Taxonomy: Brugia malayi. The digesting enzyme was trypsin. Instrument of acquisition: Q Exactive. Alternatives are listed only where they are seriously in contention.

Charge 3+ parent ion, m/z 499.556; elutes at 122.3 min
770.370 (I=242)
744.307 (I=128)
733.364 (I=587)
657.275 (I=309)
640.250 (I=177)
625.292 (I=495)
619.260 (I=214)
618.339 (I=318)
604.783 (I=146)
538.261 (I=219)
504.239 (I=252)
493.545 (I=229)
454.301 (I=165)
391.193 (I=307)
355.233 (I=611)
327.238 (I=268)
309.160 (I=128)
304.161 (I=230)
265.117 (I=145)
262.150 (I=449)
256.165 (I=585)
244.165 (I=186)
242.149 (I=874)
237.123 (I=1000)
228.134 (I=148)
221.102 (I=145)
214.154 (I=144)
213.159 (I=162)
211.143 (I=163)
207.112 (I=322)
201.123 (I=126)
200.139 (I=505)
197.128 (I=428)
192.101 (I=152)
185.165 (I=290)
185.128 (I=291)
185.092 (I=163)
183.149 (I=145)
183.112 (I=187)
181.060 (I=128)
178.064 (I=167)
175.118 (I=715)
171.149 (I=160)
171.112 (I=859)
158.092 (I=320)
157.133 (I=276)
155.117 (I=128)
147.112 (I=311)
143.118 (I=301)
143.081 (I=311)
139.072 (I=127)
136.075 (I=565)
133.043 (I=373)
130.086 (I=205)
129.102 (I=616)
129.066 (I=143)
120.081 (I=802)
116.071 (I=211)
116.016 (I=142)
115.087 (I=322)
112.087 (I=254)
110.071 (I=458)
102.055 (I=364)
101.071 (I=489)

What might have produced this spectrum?
C[Carbamidomethyl]QRPDSQSFESR 99%

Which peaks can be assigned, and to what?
{"120.081": "immonium F", "175.118": "y1", "625.292": "y5", "101.071": "immonium Q", "262.150": "y2", "133.043": "a1", "102.055": "immonium E", "158.092": "y1-NH3", "657.275": "b5", "391.193": "y3", "112.087": "immonium R-NH3", "538.261": "y4", "640.250": "b5-NH3", "604.783": "y10++", "744.307": "b6"}

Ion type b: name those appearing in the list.
b5 and b6.

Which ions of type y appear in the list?
y1, y2, y3, y4, y5 and y10.

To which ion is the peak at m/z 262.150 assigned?
The ion observed at m/z 262.150 is y2. It represents the last 2 residues (SR), charge 1+.